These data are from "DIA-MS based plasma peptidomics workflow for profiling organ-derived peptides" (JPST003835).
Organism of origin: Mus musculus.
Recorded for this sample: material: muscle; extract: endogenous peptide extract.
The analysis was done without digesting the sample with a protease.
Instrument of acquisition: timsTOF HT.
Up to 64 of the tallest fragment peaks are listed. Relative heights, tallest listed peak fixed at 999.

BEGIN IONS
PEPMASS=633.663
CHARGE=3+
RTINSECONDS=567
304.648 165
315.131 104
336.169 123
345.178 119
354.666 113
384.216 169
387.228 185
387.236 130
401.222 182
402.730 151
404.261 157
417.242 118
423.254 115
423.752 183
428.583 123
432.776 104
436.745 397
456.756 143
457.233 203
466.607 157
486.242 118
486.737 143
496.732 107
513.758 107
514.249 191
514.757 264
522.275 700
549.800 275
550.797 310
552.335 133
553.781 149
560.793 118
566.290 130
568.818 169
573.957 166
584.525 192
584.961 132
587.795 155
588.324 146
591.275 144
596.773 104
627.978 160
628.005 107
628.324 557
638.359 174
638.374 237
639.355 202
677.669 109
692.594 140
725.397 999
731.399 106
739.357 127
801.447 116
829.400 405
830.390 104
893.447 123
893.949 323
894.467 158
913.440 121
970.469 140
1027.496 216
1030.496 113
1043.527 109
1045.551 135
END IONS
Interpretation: LKMRGSQAGGGMSSFKTR
Posterior probability: 0.99
Explained intensity: 41%
Protein: Seminal vesicle secretory protein 5 (Svs5, P30933)
Location: 98-115
Protein's organism: Mus musculus
Precursor neutral mass: 1897.967 Da
Order taken from the database: M3-Q7, S14-F15, K16-R18
Peak annotations:
  387.236 y3-NH3
  401.222 b7 2+
  404.261 y3
  436.745 b8 2+
  457.233 y8 2+
  513.758 b11-NH3 2+
  514.249 y10 2+
  522.275 b11 2+
  587.795 b12 2+
  627.978 precursor-NH3 3+
  638.359 y5
  725.397 y6
  739.357 b15-H2O 2+
  801.447 b7
  829.400 y16 2+
  893.447 y17 2+
  913.440 y8
  970.469 y9
  1027.496 y10
  1043.527 b11